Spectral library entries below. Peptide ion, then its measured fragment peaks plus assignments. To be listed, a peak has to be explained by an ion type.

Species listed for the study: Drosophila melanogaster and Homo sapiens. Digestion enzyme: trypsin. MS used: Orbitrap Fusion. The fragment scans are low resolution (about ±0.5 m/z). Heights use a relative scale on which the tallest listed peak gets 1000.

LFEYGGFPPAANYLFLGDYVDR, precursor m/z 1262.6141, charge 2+
120.02  76 <immonium F>,
175.13  80 <y1>,
233.18  102 <a2>,
261.07  58 <b2>,
389.13  54 <y3>,
390.10  66 <b3>,
536.13  51 <b4-NH3>,
552.19  115 <y4>,
639.20  55 <a6>,
667.14  89 <y5 or b6>,
724.20  117 <y6>,
725.14  61 <y6+i>,
786.25  52 <a7>,
796.17  31 <b7-H2O>,
814.28  55 <b7>,
815.18  35 <b7+i>,
837.30  60 <y7>,
856.05  1000 <y15^2>,
984.36  100 <y8>,
985.36  44 <y8+i>,
1097.42  54 <y9>,
1710.67  60 <y15>,
1711.75  45 <y15+i>
Confidence in the match: very strong, 99%

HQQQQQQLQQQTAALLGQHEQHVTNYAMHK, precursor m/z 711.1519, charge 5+
129.14  333 <y1-H2O>,
266.15  549 <b2>,
284.19  432 <y2>,
325.55  448 <b5^2 or y5^2>,
389.84  583 <b6^2>,
394.25  404 <b3>,
453.82  752 <b7^2>,
510.39  353 <b8^2>,
522.26  766 <b4>,
523.26  257 <b4+i>,
574.28  253 <b9^2>,
650.25  757 <b5>,
651.24  289 <b5+i>,
717.25  241 <y19^3>,
747.99  485 <y12^2>,
778.31  384 <b6>,
779.33  246 <b6+i>,
864.33  366 <y7>,
865.42  243 <y7+i>,
889.36  371 <b7-NH3>,
897.05  842 <y15^2>,
906.30  582 <b7>,
907.30  301 <b7+i>,
937.31  1000 <b16^2>,
953.57  477 <y16^2>,
989.07  775 <y17^2>,
1024.63  491 <y18^2>,
1075.19  522 <y19^2>
Confidence in the match: very strong, 99%